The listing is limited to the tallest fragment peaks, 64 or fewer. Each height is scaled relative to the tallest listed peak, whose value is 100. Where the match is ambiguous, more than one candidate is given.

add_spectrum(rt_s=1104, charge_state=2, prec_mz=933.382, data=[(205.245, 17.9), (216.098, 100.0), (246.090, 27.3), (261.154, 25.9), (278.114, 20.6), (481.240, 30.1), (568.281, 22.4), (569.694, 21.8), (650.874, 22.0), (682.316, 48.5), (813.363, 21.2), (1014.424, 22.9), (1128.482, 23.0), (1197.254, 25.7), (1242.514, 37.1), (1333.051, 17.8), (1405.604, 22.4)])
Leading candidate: TNMNYNNSNMNSGYNK
Reliability: almost certain, 99%
Formula: C74H112N24O29S2 | Explained intensity: 79% | Bonds covered: 10 of 15 | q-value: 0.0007 | Precursor neutral mass: 1864.749 Da | Order not shown by the fragments: T1-N2, M3-N4, S8-N9, G13-Y14, N15-K16
Annotated peaks: 216.098: b2, 246.090: NM internal, 261.154: y2, 278.114: NY internal, 481.240: y4, 568.281: y5, 682.316: y6, 813.363: y7, 1014.424: y9, 1128.482: y10, 1242.514: y11, 1405.604: y12

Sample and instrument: The study asks how the CCCH zinc finger protein MD3 controls male gametocyte development in Plasmodium falciparum. Proximity labelling (BioID) of MD3 in gametocytes, followed by mass spectrometry of the biotinylated proteins, was used to map its interaction network. The sample was digested using trypsin. Acquired with HCD fragmentation.